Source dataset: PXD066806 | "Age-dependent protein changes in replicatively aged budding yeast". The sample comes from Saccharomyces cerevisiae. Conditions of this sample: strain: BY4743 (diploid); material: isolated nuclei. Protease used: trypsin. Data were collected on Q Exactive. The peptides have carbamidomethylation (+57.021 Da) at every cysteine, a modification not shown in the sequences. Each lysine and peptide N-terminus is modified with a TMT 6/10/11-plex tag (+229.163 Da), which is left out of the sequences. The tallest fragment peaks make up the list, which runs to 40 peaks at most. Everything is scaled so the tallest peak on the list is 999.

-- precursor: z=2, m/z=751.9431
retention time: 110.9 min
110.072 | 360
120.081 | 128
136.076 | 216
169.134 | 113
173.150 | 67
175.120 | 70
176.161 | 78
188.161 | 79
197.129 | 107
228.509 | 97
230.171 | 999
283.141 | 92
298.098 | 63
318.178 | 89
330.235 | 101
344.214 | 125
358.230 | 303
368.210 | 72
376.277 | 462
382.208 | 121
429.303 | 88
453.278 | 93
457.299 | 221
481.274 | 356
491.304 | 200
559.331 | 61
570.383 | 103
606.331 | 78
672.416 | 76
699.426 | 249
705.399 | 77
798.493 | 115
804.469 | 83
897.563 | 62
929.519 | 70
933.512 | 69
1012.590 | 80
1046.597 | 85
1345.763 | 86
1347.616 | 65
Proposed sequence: QVLENLNSK
ID confidence: 90%
Next best: none close
Modifications: only the fixed ones; Chemical formula: C60[13C]8H117N15[15N]2O20; Theoretical neutral mass: 1501.8870 Da; Precursor mass error: -10.2 ppm; Intensity explained: 42%; Backbone bonds with an ion: 5 of 8; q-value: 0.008; Protein match: Homoisocitrate dehydrogenase, mitochondrial (LYS12, P40495); Observed mass: 1501.872 Da
Fragment annotation: y1 +K 376.28; b1 +Q 358.23; b2 +V 457.30; b3 +L 570.38; b4 +E 699.43; a1 330.24; a2 429.30; tag ion 230.17